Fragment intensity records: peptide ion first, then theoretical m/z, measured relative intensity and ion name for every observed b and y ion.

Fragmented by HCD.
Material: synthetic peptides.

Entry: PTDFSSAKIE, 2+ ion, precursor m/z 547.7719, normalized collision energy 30
mz[148.060] = 16 = y1; mz[199.108] = 44 = b2; mz[261.145] = 31 = y2; mz[314.135] = 47 = b3; mz[389.239] = 20 = y3; mz[417.703] = 6 = b8^2; mz[461.203] = 15 = b4; mz[474.245] = 38 = b9^2; mz[547.309] = 100 = y5; mz[634.341] = 39 = y6;
mz[706.304] = 15 = b7; mz[781.409] = 21 = y7; mz[834.399] = 30 = b8; mz[896.436] = 53 = y8; mz[947.483] = 5 = b9; mz[997.484] = 50 = y9

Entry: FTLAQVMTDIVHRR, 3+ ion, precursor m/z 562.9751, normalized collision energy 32
mz[175.119] = 21 = y1; mz[249.123] = 15 = b2; mz[340.719] = 12 = y5^2; mz[448.757] = 4 = y7^2; mz[514.277] = 12 = y8^2; mz[563.811] = 21 = y9^2; mz[627.840] = 38 = y10^2; mz[663.359] = 87 = y11^2; mz[680.431] = 10 = y5; mz[719.901] = 100 = y12^2;
mz[770.425] = 40 = y13^2

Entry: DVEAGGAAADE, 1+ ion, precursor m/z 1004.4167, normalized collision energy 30
mz[215.103] = 28 = b2; mz[263.087] = 39 = y2; mz[334.124] = 14 = y3; mz[344.145] = 63 = b3; mz[405.162] = 31 = y4; mz[415.182] = 33 = b4; mz[472.204] = 26 = b5; mz[529.225] = 46 = b6; mz[600.262] = 100 = b7; mz[671.299] = 82 = b8;
mz[742.337] = 19 = b9; mz[857.364] = 22 = b10

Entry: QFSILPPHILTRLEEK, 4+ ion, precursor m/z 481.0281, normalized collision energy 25
mz[147.113] = 3 = y1; mz[276.134] = 2 = b2; mz[276.155] = 3 = y2; mz[380.224] = 3 = y9^3; mz[412.575] = 6 = y10^3; mz[444.761] = 2 = y7^2; mz[444.926] = 100 = y11^3; mz[476.250] = 1 = b4; mz[482.621] = 37 = y12^3; mz[501.303] = 7 = y8^2;
mz[549.319] = 3 = b14^3; mz[569.833] = 12 = y9^2; mz[589.334] = 1 = b5; mz[592.333] = 2 = b15^3; mz[618.359] = 51 = y10^2; mz[666.885] = 69 = y11^2; mz[723.427] = 20 = y12^2; mz[888.515] = 1 = y7; mz[1001.599] = 2 = y8

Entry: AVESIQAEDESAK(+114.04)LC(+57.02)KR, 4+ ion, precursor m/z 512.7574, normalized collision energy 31
mz[171.113] = 29 = b2; mz[175.119] = 8 = y1; mz[300.155] = 4 = b3; mz[387.187] = 12 = b4; mz[409.737] = 4 = y5^2; mz[445.255] = 4 = y6^2; mz[463.245] = 10 = y3; mz[488.771] = 23 = y7^2; mz[500.271] = 7 = b5; mz[553.293] = 26 = y8^2;
mz[576.329] = 8 = y4; mz[610.806] = 64 = y9^2; mz[675.328] = 45 = y10^2; mz[710.846] = 100 = y11^2; mz[774.875] = 26 = y12^2; mz[818.466] = 6 = y5; mz[831.417] = 3 = y13^2; mz[874.933] = 5 = y14^2; mz[889.504] = 5 = y6; mz[976.536] = 4 = y7

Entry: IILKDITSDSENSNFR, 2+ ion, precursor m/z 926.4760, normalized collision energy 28
mz[227.175] = 61 = b2; mz[340.259] = 17 = b3; mz[468.354] = 6 = b4; mz[583.381] = 44 = b5; mz[637.305] = 11 = y5; mz[696.465] = 28 = b6; mz[756.850] = 72 = y13^2; mz[797.513] = 11 = b7; mz[813.392] = 100 = y14^2; mz[853.380] = 33 = y7;
mz[869.934] = 17 = y15^2; mz[968.407] = 17 = y8; mz[999.572] = 11 = b9; mz[1055.439] = 44 = y9; mz[1156.487] = 83 = y10; mz[1269.571] = 33 = y11; mz[1384.598] = 72 = y12; mz[1512.693] = 17 = y13; mz[1625.777] = 11 = y14

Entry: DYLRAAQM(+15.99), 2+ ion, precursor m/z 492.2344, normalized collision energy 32
mz[166.053] = 100 = y1; mz[279.098] = 28 = b2; mz[294.112] = 9 = y2; mz[345.682] = 2 = b6^2; mz[365.149] = 3 = y3; mz[392.182] = 2 = b3; mz[436.186] = 2 = y4; mz[548.283] = 28 = b4; mz[592.287] = 26 = y5; mz[619.320] = 19 = b5;
mz[690.357] = 53 = b6; mz[705.371] = 50 = y6; mz[818.416] = 59 = b7

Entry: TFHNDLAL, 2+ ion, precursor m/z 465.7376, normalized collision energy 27
mz[132.102] = 74 = y1; mz[203.139] = 35 = y2; mz[308.130] = 8 = b5^2; mz[364.672] = 11 = b6^2; mz[400.190] = 4 = b7^2; mz[500.225] = 3 = b4; mz[615.252] = 30 = b5; mz[682.352] = 3 = y6; mz[728.336] = 88 = b6; mz[799.373] = 100 = b7

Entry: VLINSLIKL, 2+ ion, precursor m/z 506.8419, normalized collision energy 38
mz[132.102] = 7 = y1; mz[213.160] = 91 = b2; mz[260.197] = 100 = y2; mz[326.244] = 4 = b3; mz[373.281] = 27 = y3; mz[486.365] = 4 = y4; mz[527.319] = 7 = b5; mz[573.397] = 18 = y5; mz[687.440] = 48 = y6; mz[800.524] = 50 = y7;
mz[913.608] = 17 = y8

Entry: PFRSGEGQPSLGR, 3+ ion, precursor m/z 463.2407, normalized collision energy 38
mz[175.119] = 16 = y1; mz[201.118] = 3 = b3^2; mz[232.140] = 12 = y2; mz[245.128] = 3 = b2; mz[265.158] = 15 = y5^2; mz[273.145] = 3 = b5^2; mz[337.666] = 6 = b6^2; mz[345.224] = 14 = y3; mz[366.177] = 5 = b7^2; mz[401.230] = 6 = b3;
mz[430.206] = 4 = b8^2; mz[432.257] = 52 = y4; mz[529.309] = 100 = y5; mz[545.283] = 6 = b5; mz[645.831] = 5 = y12^2; mz[674.326] = 20 = b6; mz[731.347] = 29 = b7; mz[859.406] = 9 = b8; mz[987.485] = 1 = y10

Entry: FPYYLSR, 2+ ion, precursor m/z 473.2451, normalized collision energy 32
mz[175.119] = 7 = y1; mz[245.128] = 14 = b2; mz[262.151] = 6 = y2; mz[375.235] = 20 = y3; mz[399.711] = 67 = y6^2; mz[408.192] = 2 = b3; mz[538.298] = 80 = y4; mz[684.339] = 2 = b5; mz[701.362] = 100 = y5; mz[798.414] = 35 = y6

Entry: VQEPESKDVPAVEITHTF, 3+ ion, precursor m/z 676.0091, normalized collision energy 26
mz[166.086] = 3 = y1; mz[228.134] = 89 = b2; mz[267.134] = 7 = y2; mz[357.177] = 50 = b3; mz[404.193] = 13 = y3; mz[423.721] = 6 = y7^2; mz[457.217] = 19 = b8^2; mz[505.241] = 15 = y4; mz[506.751] = 9 = b9^2; mz[507.766] = 98 = y9^2;
mz[555.277] = 7 = b10^2; mz[583.272] = 3 = b5; mz[590.796] = 12 = b11^2; mz[618.325] = 16 = y5; mz[640.330] = 7 = b12^2; mz[678.862] = 1 = y12^2; mz[704.851] = 4 = b13^2; mz[722.378] = 7 = y13^2; mz[747.367] = 30 = y6; mz[786.899] = 2 = y14^2;
mz[835.425] = 100 = y15^2; mz[846.436] = 19 = y7; mz[880.447] = 1 = b16^2; mz[899.947] = 52 = y16^2; mz[913.426] = 17 = b8; mz[917.473] = 13 = y8; mz[963.976] = 3 = y17^2; mz[1012.495] = 40 = b9; mz[1014.525] = 43 = y9; mz[1113.594] = 2 = y10;
mz[1180.584] = 5 = b11; mz[1228.621] = 3 = y11